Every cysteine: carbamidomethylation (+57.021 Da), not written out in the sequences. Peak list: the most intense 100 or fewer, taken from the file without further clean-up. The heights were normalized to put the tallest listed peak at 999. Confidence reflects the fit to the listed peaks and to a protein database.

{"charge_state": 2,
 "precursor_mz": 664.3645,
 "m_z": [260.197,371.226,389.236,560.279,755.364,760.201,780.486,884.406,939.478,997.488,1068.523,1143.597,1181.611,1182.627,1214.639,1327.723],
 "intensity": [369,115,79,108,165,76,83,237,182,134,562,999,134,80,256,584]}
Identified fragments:
y2 +LK: 260.20
y3 +E: 389.24
y10: 1143.60
y11 +A: 1214.64
b9: 939.48
b10 +E: 1068.52
b11 +L: 1181.61
y3-H2O: 371.23
precursor: 1327.72
First choice: IAPADRLSDELK - highly likely
Modifications: none; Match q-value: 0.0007; Protein: Cytochrome f (petA, P26293); Observed mass: 1326.714 Da; Order taken from the database: P3-D9

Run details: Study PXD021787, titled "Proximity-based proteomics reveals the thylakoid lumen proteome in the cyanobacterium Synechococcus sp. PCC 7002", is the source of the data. Species listed for the study: Synechococcus sp. and Picosynechococcus sp. PCC 7002. Conditions of this sample: strain: PCC 7002; material: cells; medium: A+ medium, 37 °C, continuous light; treatment: biotin-phenol 2.5 mM 30 min then H2O2 10 mM 1 min (APEX2 labelling); extract: streptavidin enrichment of biotinylated proteins, on-bead trypsin digest. Protein cleavage by trypsin. The instrument was Q Exactive HF-X. Where isotope peaks gave a fragment's charge, it was converted to its singly charged m/z.